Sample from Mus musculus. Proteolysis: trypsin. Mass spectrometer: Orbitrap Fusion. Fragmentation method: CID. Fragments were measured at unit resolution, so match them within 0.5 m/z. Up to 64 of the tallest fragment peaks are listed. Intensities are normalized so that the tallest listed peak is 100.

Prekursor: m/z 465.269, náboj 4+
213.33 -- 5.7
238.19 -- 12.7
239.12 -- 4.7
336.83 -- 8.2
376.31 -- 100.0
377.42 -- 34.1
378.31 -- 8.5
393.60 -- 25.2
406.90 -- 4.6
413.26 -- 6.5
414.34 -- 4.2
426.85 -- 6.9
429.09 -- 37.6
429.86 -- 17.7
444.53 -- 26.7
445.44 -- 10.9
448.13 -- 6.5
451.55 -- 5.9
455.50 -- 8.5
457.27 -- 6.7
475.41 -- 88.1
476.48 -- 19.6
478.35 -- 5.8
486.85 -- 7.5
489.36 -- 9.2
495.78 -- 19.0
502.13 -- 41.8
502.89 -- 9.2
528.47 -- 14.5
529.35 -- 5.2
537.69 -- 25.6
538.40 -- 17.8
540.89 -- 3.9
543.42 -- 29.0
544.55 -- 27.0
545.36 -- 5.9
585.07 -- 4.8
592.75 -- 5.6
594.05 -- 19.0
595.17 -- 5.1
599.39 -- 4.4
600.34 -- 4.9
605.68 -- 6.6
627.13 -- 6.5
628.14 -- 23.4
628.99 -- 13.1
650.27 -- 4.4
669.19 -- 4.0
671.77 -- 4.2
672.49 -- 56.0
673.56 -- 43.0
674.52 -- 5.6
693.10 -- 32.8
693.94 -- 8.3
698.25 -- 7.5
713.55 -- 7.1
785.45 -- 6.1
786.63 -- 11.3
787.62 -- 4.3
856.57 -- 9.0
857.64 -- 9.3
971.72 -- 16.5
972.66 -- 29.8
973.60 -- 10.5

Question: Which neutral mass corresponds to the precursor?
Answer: The calculation (m/z − 1.00728) × 4 returns 1857.047 Da.

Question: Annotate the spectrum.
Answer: y1+ = 376.31 | y2+ = 475.41 | y2++ = 238.19 | y6++ = 444.53 | y7++ = 502.13 | y8++ = 537.69 | y9++ = 594.05 | b3+ = 543.42 | b4+ = 672.49 | b5+ = 785.45 | b6+ = 856.57 | b6++ = 429.09 | b7+ = 971.72 | b10++ = 628.14 | y8-H2O++ = 528.47 | y1+ isotope = 377.42 | y2+ isotope = 476.48

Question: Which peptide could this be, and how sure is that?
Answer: [TMT6plex]-LTVELADPDAEVK[TMT6plex] (near certain)

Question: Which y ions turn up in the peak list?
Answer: y1, y2, y6, y7, y8 and y9.

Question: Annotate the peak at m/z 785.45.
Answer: The peak at m/z 785.45 is b5+: the first 5 residues (LTVEL), charge 1+.

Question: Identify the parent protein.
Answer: Myosin-binding protein C, cardiac-type (Mybpc3, O70468), residues 379 to 391.